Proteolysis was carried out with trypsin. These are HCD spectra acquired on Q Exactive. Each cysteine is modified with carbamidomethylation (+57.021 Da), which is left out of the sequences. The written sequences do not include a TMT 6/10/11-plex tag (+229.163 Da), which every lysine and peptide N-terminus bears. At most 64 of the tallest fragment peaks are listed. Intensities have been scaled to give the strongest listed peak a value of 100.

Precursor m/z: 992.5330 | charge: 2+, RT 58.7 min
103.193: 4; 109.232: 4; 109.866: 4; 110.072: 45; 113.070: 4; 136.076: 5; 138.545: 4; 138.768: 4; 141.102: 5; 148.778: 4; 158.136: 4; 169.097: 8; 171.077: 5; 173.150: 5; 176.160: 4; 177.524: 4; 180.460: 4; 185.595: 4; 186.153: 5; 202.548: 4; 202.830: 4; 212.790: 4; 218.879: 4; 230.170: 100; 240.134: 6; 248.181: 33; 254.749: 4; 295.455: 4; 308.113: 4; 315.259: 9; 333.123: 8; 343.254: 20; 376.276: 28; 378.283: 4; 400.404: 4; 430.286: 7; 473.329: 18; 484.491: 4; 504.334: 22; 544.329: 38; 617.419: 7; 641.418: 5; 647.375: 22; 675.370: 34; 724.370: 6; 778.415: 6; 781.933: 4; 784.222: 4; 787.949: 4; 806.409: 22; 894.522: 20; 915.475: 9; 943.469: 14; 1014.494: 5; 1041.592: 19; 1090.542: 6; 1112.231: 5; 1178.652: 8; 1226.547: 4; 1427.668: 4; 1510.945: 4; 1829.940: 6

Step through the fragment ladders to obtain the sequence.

The precursor at m/z 992.5330 with charge 2+ has a neutral mass of 1983.051 Da.

Take water plus a proton (19.018) as the start and read the y series from the C-terminus:
y1 376.276: +357.258 = K(+229.16)
y2 504.334: +128.058 = Q
y3 617.419: +113.085 = L/I
y 894.522: +277.103 = tentatively N + Y, order unknown
y 1041.592: +147.070 = F
y 1178.652: +137.060 = H
Delta (MH+ - last y): 805.41 = unidentified residues

Stepping through the b ions from the N-terminus, beginning from a proton (1.007):
b1 343.254: +342.247 = L/I with the terminal +229.16
b2 430.286: +87.032 = S
b3 544.329: +114.043 = N
b4 675.370: +131.041 = M
b5 806.409: +131.039 = M
b6 943.469: +137.060 = H
b7 1090.542: +147.073 = F

That gives LSNMMHF[277.103]LQK; these steps do not settle the rest. I and L are not distinguished.

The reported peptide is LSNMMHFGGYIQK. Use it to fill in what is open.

277.103 = GGY (calculated 277.106)
Its calculated mass is 1983.048 Da, and the precursor gives 1983.051.

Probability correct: 99%
Fragment assignments: y1 = 376.276; y2 = 504.334; y3 = 617.419; y6 = 894.522; y7 = 1041.592; y8 = 1178.652; b1 = 343.254; b2 = 430.286; b3 = 544.329; b4 = 675.370; b5 = 806.409; b6 = 943.469; b7 = 1090.542; a1 = 315.259; a4 = 647.375; a5 = 778.415; a6 = 915.475; internal SNM = 333.123; immonium H = 110.072; immonium Y = 136.076; whole tag = 230.170